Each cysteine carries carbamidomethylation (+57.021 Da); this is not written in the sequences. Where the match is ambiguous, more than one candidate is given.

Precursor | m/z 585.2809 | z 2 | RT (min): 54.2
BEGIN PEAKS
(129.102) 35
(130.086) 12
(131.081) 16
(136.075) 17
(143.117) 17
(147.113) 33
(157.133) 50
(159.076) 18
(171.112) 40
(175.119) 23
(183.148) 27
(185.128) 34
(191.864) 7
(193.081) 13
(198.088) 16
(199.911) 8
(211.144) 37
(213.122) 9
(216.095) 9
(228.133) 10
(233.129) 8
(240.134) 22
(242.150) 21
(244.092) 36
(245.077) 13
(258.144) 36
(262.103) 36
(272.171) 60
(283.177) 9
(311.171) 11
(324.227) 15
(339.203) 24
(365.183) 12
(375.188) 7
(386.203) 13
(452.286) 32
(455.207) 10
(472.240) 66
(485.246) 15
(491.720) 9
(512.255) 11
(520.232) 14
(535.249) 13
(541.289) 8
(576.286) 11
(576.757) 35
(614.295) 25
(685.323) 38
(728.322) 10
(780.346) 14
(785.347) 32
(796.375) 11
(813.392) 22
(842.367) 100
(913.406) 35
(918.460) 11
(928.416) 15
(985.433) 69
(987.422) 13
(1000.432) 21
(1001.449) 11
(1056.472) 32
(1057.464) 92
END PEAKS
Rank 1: LAGDQAEFYR (99%)
Calculated mass: 1168.5513 Da
Precursor error: -3.5 ppm
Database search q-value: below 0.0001
From protein: Mitochondrial inner membrane protein OXA1L (Oxa1l, G3HRC8)
Fragment matches:
136.075: Y immonium
157.133: a2
175.119: y1
185.128: b2
242.150: b3
244.092: int(AGD)
485.246: y3
520.232: y9-NH3++
576.286: parent-H2O++
614.295: y4
685.323: b7
796.375: y6-NH3
813.392: y6
928.416: y7
985.433: y8
1056.472: y9

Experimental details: The sample was prepared from Cricetulus griseus. The enzyme used for digestion was trypsin. Instrument = Orbitrap Eclipse; fragmentation = HCD.